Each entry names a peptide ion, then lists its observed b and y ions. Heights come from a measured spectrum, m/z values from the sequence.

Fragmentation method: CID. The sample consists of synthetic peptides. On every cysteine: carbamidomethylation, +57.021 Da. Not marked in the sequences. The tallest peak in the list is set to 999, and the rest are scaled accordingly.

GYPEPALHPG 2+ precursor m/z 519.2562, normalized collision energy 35
173.092   160 y2
221.092   10 b2
310.151   60 y3
318.145   310 b3
360.687   70 y7(2+)
409.214   120 y8(2+)
423.235   120 y4
433.214   200 b8(2+)
447.187   90 b4
481.740   719 b9(2+)
490.745   979 y9(2+)
494.272   490 y5
544.240   60 b5
591.325   160 y6
720.367   999 y7
728.361   220 b7
817.420   40 y8
865.420   370 b8

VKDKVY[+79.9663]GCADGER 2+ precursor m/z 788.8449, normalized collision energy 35
343.198   50 b3
361.183   310 y3
471.293   60 b4
476.210   30 y4
504.168   10 y8(2+)
547.247   40 y5
553.702   30 y9(2+)
570.361   60 b5
608.757   10 b10(2+)
617.750   120 y10(2+)
675.263   200 y11(2+)
701.789   50 b12(2+)
707.278   50 y6
739.311   999 y12(2+)
764.299   280 y7
813.391   50 b6
870.412   10 b7
1007.329   230 y8
1030.443   20 b8
1101.480   30 b9
1106.397   200 y9
1216.507   310 b10
1234.492   100 y10
1349.519   50 y11
1402.571   50 b12

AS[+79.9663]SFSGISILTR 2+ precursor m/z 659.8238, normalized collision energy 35
239.043   20 b2
276.167   140 y2
389.251   300 y3
473.143   70 b4
497.290   10 y9(2+)
502.335   180 y4
540.806   20 y10(2+)
560.175   20 b5
589.367   999 y5
617.197   20 b6
624.305   30 y11(2+)
702.451   120 y6
730.281   50 b7
759.472   270 y7
817.313   20 b8
846.504   290 y8
930.397   30 b9
993.573   40 y9
1043.481   30 b10
1080.605   40 y10
1144.529   10 b11

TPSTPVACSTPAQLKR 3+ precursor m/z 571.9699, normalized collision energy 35
175.119   10 y1
199.108   60 b2
286.140   20 b3
356.727   110 y6(2+)
387.187   70 b4
416.298   20 y3
450.767   20 y8(2+)
484.240   30 b5
530.782   30 y9(2+)
544.357   40 y4
566.301   240 y10(2+)
583.309   10 b6
615.394   30 y5
615.835   20 y11(2+)
654.346   30 b7
664.361   999 y12(2+)
712.446   190 y6
714.885   260 y13(2+)
758.401   839 y14(2+)
806.927   70 y15(2+)
813.494   20 y7
814.376   30 b8
900.526   30 y8
901.408   20 b9
1002.456   20 b10

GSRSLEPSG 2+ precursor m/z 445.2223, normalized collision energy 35
163.071   20 y2
260.124   759 y3
301.162   20 b3
364.190   120 b7(2+)
389.167   60 y4
407.706   480 b8(2+)
501.278   90 b5
502.251   30 y5
630.321   999 b6

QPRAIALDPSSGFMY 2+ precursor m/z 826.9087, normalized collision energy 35
313.122   70 y2
375.735   50 b7(2+)
453.257   10 b4
460.190   10 y3
517.212   30 y4
525.291   20 b10(2+)
566.341   80 b5
568.807   20 b11(2+)
597.317   30 b12(2+)
604.244   40 y5
637.378   70 b6
670.852   250 b13(2+)
691.276   40 y6
714.353   50 y13(2+)
736.372   619 b14(2+)
750.462   300 b7
762.879   30 y14(2+)
788.328   999 y7
865.489   609 b8
903.355   370 y8
1016.439   70 y9
1049.574   50 b10
1087.476   130 y10
1136.606   40 b11
1193.627   30 b12
1200.561   20 y11
1340.696   100 b13

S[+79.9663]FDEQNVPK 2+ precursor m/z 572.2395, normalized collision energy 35
244.166   999 y2
315.074   40 b2
343.234   90 y3
415.206   20 y7(2+)
430.101   30 b3
457.277   90 y4
488.740   10 y8(2+)
559.144   40 b4
585.336   90 y5
687.202   30 b5
714.378   100 y6
801.245   40 b6
829.405   140 y7
900.313   729 b7

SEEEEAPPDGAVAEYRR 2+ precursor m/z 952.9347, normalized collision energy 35
346.124   10 b3
461.249   230 y8(2+)
475.167   10 b4
494.283   70 y3
567.289   10 y10(2+)
604.210   20 b5
615.815   210 y11(2+)
651.333   330 y12(2+)
675.247   80 b6
694.363   20 y5
715.855   100 y13(2+)
772.300   20 b7
780.376   170 y14(2+)
793.432   10 y6
844.897   260 y15(2+)
921.490   999 y8
984.379   50 b9
1133.570   10 y10
1211.506   10 b12
1230.623   40 y11
1411.586   20 b14
1730.750   40 b16

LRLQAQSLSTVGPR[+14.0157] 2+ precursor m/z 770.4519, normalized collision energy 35
270.192   120 b2
286.187   80 y2
343.209   150 y3
372.224   30 y7(2+)
383.277   120 b3
399.235   70 b7(2+)
415.740   20 y8(2+)
442.277   240 y4
455.777   80 b8(2+)
499.293   30 b9(2+)
511.335   170 b4
515.288   20 y10(2+)
543.325   160 y5
579.317   50 y11(2+)
582.372   160 b5
599.351   60 b11(2+)
627.862   60 b12(2+)
630.357   370 y6
635.859   60 y12(2+)
676.388   60 b13(2+)
710.431   290 b6
713.910   240 y13(2+)
743.441   390 y7
797.463   140 b7
830.473   679 y8
910.547   430 b8
958.532   539 y9
997.579   210 b9
1029.569   899 y10
1098.627   390 b10
1157.627   400 y11
1197.695   989 b11
1254.716   659 b12
1270.711   999 y12
1351.769   170 b13